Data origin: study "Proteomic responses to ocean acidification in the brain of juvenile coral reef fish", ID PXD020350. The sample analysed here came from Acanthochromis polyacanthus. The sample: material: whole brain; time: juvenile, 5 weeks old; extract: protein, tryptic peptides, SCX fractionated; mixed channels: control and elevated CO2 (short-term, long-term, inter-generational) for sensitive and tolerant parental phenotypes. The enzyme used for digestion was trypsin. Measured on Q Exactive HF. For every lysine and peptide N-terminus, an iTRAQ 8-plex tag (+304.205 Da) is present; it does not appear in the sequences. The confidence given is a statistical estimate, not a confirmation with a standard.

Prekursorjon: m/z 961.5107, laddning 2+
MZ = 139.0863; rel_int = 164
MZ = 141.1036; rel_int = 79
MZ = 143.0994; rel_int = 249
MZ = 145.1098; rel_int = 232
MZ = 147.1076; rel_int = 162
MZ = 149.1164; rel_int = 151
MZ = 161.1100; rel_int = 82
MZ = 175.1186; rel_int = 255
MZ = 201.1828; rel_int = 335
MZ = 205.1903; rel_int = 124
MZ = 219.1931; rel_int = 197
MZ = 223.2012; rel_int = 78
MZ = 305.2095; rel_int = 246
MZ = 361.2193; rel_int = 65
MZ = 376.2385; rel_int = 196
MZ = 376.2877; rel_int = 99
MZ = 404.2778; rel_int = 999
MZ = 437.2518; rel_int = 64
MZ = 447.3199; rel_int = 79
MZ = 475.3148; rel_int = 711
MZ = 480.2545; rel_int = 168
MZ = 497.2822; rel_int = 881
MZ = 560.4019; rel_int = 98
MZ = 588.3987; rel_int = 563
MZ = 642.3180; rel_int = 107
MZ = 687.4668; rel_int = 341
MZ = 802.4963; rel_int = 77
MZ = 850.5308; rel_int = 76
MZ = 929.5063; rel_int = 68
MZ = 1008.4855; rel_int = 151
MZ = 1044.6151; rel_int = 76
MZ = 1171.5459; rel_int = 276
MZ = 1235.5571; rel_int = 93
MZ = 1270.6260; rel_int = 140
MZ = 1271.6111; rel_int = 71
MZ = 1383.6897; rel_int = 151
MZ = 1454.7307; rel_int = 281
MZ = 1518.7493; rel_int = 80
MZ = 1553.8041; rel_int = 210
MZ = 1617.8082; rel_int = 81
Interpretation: VALVYGQM(ox)NEPPGAR (confidence 0.99)
Modified residues: oxidation on M8
Formula: C77[13C]7H136N23[15N]O25S
Theoretical neutral mass: 1921.0034 Da
Explained intensity: 66%
Neutral mass: 1921.007 Da
Order taken from the database: G6-E10, P11-A14
Interpreted peaks:
175.1186 y1
305.2095 cleaved tag
376.2877 a1
404.2778 b1
447.3199 a2
475.3148 b2
480.2545 y5-NH3
497.2822 y5
560.4019 a3
588.3987 b3
687.4668 b4
850.5308 b5
929.5063 precursor-CH4SO(2+)
1008.4855 y10-CH4SO
1171.5459 y11-CH4SO
1235.5571 y11
1383.6897 y13-CH4SO
1454.7307 y14-CH4SO
1518.7493 y14